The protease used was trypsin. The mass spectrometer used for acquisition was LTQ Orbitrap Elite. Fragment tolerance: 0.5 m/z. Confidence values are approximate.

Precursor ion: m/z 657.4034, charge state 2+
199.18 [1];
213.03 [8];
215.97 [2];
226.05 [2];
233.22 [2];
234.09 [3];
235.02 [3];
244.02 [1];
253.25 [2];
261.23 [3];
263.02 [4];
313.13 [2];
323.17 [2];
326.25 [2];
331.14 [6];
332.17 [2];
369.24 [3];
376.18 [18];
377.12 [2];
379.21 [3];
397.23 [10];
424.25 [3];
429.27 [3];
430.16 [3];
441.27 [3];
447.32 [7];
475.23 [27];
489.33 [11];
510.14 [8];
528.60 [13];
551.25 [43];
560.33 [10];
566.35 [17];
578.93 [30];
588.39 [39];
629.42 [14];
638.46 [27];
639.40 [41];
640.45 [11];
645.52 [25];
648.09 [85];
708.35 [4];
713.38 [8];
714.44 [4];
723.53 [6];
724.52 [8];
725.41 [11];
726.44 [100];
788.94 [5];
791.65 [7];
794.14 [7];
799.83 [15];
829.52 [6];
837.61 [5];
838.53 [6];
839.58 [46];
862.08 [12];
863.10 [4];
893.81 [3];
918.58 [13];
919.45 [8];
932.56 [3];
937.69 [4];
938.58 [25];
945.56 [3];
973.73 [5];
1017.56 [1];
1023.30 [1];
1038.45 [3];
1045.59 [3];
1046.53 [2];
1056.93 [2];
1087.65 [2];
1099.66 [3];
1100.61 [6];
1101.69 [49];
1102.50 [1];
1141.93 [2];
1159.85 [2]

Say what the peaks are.
213.03 = b2, 369.24 = y3, 376.18 = b3, 377.12 = b3 iso1, 447.32 = a4, 475.23 = b4, 551.25 = y9^2+, 588.39 = b5, 629.42 = y5, 648.09 = p-H2O^2+, 708.35 = y6-H2O, 726.44 = y6, 839.58 = y7, 938.58 = y8, 945.56 = b8, 1101.69 = y9, 1102.50 = y9 iso1

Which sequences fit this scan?
* VIYVLPM[Oxidation]LTIK[Label:13C(6)15N(2)] [99%]